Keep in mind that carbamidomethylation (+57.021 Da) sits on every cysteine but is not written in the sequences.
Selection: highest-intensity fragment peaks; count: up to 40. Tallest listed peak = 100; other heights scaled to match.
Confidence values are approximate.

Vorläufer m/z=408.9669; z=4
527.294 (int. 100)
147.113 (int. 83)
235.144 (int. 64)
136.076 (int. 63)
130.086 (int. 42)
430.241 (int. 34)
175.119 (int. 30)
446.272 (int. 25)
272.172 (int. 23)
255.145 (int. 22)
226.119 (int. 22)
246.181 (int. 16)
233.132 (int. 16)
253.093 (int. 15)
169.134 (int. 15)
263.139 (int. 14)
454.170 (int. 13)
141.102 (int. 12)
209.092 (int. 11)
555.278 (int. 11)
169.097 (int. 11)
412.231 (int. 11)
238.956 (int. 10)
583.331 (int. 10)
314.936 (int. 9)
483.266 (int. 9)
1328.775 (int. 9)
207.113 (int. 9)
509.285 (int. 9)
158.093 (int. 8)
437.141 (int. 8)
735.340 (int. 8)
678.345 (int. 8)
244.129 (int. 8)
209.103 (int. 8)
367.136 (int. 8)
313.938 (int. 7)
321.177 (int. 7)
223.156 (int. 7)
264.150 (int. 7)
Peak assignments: 175.119 is y1, 272.172 is y2, 430.241 is y4, 527.294 is y5, 264.150 is y5^2+, 244.129 is b2, 235.144 is b4^2+, 158.093 is y1-NH3, 255.145 is y2-NH3, 412.231 is y4-H2O, 207.113 is y4-NH3^2+, 509.285 is y5-H2O, 226.119 is b2-H2O, 141.102 is int PA-CO, 169.097 is int PA, 253.093 is int HD, 367.136 is int NHD, 454.170 is int SNHD
Possible sequences: {"DKKPALSNHDPGTPR": "fairly high"}
PTMs: none | Chemical formula: C69H113N23O23 | Precursor error: +0.3 ppm | Intensity explained: 51% | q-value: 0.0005 | Protein match: Amyloid beta A4 precursor protein-binding family B member 1-interacting protein (APBB1IP, F6WE40) | Location: 638-652

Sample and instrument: The specimen is from Equus caballus. Experimental condition: material: synovial fluid; health: healthy; collection: post mortem, abattoir; extract: ProteoMiner low-abundance protein enrichment, on-bead tryptic digest. Cleavage enzyme: trypsin. Source instrument: Q Exactive.